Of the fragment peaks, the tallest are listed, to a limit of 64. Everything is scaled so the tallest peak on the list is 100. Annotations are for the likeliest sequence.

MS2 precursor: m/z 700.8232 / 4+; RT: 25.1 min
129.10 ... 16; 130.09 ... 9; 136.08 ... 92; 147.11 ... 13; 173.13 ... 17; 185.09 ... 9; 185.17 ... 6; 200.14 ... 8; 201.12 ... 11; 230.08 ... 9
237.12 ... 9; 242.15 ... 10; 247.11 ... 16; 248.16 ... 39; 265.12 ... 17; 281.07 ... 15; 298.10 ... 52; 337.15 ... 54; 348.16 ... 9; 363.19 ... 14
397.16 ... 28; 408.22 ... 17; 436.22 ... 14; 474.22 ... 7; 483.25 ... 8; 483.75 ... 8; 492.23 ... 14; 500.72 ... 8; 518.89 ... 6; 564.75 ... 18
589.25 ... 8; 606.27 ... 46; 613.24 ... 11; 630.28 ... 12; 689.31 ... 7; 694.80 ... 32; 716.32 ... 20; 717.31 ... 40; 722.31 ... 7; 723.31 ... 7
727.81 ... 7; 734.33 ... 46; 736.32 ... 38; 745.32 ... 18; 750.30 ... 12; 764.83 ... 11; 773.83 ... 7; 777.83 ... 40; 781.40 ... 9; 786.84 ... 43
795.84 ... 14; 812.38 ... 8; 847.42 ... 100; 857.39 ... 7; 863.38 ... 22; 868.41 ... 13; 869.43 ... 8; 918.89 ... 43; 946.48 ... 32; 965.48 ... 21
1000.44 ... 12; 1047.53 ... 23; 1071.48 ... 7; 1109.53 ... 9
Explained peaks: 147.11 -> y1 +K; 248.16 -> y2 +T; 363.19 -> y3 +D; 492.23 -> y4 +E; 606.27 -> y5 +N; 734.33 -> y6 +Q; 847.42 -> y7 +L; 946.48 -> y8 +V; 1047.53 -> y9 +T; 298.10 -> b2 +C(+57.02)H; 397.16 -> b3 +V; 613.24 -> b5 +TD; 750.30 -> b6 +H; 863.38 -> b7 +I; 1000.44 -> b8 +H; 500.72 -> b8^2+; 1071.48 -> b9 +A; 564.75 -> b10^2+ +G; 630.28 -> b11^2+ +M; 694.80 -> b12^2+ +E; 745.32 -> b13^2+ +T; 795.84 -> b14^2+ +T; 129.10 -> y1-18; 130.09 -> y1-17; 474.22 -> y4-18; 589.25 -> y5-17; 716.32 -> y6-18; 717.31 -> y6-17; 736.32 -> b13-18^2+; 786.84 -> b14-18^2+; 918.89 -> b16-18^2+; 173.13 -> internal VT-28; 201.12 -> internal VT; 237.12 -> internal TY-28; 242.15 -> internal LQ; 247.11 -> internal TY-18; 265.12 -> internal TY; 136.08 -> Y immonium
Best candidate: C(+57.02)HVTDHIHAGMETTYTVLQNEDTK
P(correct): 99%
Mods: carbamidomethylation on C1; Formula: C117H182N34O42S2; Theoretical neutral mass: 2799.2592 Da; Precursor mass error: +1.6 ppm; Share of listed intensity explained: 75%; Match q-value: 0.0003; From protein: Ceruloplasmin (CP, P00450); Organism: Homo sapiens; Order not fixed by the main ion series: C1-H2, T4-D5

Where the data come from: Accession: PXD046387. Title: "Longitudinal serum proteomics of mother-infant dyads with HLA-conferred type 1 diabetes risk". Origin (species): Homo sapiens. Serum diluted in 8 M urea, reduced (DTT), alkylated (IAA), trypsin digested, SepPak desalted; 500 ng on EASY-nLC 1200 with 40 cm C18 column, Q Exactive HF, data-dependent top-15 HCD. Sample details: material: serum; clinical group: HLA-conferred type 1 diabetes risk. Enzyme: trypsin. The mass spectrometer used was Q Exactive HF, with HCD as the fragmentation method.